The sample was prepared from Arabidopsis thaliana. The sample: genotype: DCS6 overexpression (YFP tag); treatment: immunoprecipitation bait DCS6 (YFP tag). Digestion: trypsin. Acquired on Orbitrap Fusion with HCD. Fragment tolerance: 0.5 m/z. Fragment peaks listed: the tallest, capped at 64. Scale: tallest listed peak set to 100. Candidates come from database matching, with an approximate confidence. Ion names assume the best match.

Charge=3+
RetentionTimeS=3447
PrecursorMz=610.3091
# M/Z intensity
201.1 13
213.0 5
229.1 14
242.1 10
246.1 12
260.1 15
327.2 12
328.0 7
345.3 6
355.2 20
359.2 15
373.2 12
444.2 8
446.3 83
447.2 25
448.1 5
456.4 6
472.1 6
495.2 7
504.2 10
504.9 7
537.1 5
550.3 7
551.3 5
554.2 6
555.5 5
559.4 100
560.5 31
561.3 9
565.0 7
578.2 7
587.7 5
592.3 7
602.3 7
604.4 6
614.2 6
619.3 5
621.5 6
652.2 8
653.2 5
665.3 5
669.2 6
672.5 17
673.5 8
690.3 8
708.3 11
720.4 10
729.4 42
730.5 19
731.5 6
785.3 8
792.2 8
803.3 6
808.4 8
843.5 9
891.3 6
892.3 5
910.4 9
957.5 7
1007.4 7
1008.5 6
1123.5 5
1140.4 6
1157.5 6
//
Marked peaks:
m/z 246.1: y2
m/z 359.2: y3
m/z 446.3: y4
m/z 559.4: y5
m/z 672.5: y6
m/z 729.4: y7
m/z 843.5: y8
m/z 957.5: y9
m/z 565.0: y11++
m/z 785.3: y15++
m/z 260.1: b3
m/z 373.2: b4
m/z 472.1: b5
m/z 1157.5: b12
m/z 792.2: b16++
m/z 229.1: y2-NH3
m/z 242.1: b3-H2O
m/z 355.2: b4-H2O
m/z 444.2: a5
m/z 447.2: y4 isotope
m/z 560.5: y5 isotope
m/z 673.5: y6 isotope
m/z 730.5: y7 isotope
Peptide matches: {"GDSLVDNGNNNGLISIAR": 0.99}
PTMs: none; Formula: C74H125N25O29; Explained intensity: 63%; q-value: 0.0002; Observed mass: 1827.905 Da; Cleavage: one end was not made by the enzyme; Order taken from the database: G1-S3, D6-N7, G8-N9, A17-R18